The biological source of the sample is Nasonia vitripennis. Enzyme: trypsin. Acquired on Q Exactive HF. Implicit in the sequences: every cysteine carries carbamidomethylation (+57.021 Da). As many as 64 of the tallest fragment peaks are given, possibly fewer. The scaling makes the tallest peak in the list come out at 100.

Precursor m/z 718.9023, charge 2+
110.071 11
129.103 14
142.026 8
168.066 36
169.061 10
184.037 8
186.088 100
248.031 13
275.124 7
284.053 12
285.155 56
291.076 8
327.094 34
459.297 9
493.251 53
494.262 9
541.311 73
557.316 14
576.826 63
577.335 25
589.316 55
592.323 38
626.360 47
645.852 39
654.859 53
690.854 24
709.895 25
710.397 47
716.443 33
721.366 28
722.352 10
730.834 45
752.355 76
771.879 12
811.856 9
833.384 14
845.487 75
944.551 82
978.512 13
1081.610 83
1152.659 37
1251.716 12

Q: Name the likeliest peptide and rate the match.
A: GQVAHVETRPSKK
Probability correct: 0.99

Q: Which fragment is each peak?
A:
m/z 110.071: imm(H)
m/z 129.103: y1-H2O
m/z 169.061: b2-NH3
m/z 186.088: b2
m/z 285.155: b3
m/z 459.297: y4
m/z 493.251: b5
m/z 541.311: y9 2+
m/z 576.826: y10 2+
m/z 592.323: b6
m/z 626.360: y11 2+
m/z 645.852: b12 2+
m/z 709.895: prec-H2O 2+
m/z 710.397: prec-NH3 2+
m/z 716.443: y6
m/z 721.366: b7
m/z 845.487: y7
m/z 944.551: y8
m/z 978.512: b9
m/z 1081.610: y9
m/z 1152.659: y10
m/z 1251.716: y11